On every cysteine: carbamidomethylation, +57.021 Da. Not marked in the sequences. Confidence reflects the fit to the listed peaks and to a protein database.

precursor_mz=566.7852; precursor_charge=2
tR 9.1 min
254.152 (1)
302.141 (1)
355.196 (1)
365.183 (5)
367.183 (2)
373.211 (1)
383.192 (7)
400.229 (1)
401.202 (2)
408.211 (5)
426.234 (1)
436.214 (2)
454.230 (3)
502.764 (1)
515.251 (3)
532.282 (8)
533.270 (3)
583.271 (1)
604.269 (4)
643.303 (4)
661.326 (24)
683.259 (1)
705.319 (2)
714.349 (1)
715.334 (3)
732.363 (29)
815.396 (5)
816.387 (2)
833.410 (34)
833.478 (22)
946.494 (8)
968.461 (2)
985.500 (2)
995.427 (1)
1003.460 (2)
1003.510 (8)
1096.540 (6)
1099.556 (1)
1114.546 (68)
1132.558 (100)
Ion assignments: 532.28 y4, 661.33 y5 +E, 732.36 y6 +A, 833.41 y7 +T, 946.49 y8 +L, 1003.51 y9 +G, 401.20 b4, 400.23 y3-17, 515.25 y4-17, 714.35 y6-18, 715.33 y6-17, 815.40 y7-18, 816.39 y7-17, 985.50 y9-18, 383.19 b4-18, 454.23 b5-18, 583.27 b6-18, 1132.56 p
Candidate sequences:
1. EGLTAEDNRK, probability 99%
PTMs: none; Molecular formula: C45H77N15O19; Monoisotopic mass: 1131.5520 Da; Precursor error: +3.4 ppm; Intensity explained: 64%; Backbone bonds with an ion: 6 of 9

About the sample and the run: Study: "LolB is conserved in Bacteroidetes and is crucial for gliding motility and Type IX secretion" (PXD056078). The sample under study is from Flavobacterium johnsoniae. Digestion of the proteins employed trypsin. Run on timsTOF Pro.